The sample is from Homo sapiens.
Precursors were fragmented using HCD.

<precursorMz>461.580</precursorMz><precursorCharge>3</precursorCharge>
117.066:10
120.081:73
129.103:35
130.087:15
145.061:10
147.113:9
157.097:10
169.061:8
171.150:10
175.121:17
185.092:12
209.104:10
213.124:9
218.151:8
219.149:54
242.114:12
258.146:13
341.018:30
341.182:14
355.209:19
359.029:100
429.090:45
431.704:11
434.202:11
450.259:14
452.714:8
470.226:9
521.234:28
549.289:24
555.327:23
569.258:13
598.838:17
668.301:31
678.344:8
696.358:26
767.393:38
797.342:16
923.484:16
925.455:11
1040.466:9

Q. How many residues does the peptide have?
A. Number of residues: 14.

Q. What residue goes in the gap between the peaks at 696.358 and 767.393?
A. Gap: 71.035 | Match: alanine (A) | Residue mass: 71.037

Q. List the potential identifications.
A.
1. SGLTTGVAFGHHAK [secure]

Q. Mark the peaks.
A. 117.066 (a2); 120.081 (Imm-F); 129.103 (y1-H2O); 130.087 (y1-NH3); 145.061 (b2); 147.113 (y1); 218.151 (y2); 258.146 (b3); 341.182 (b4-H2O); 355.209 (y3); 549.289 (y5); 696.358 (y6); 767.393 (y7); 923.484 (y9)
Apparently also in the isolation window: FVPDKEFSGSDR/3 at m/z 461.89, with 175.121 (y1); 434.202 (y4); 521.234 (y5); 668.301 (y6); 797.342 (y7); 1040.466 (y9)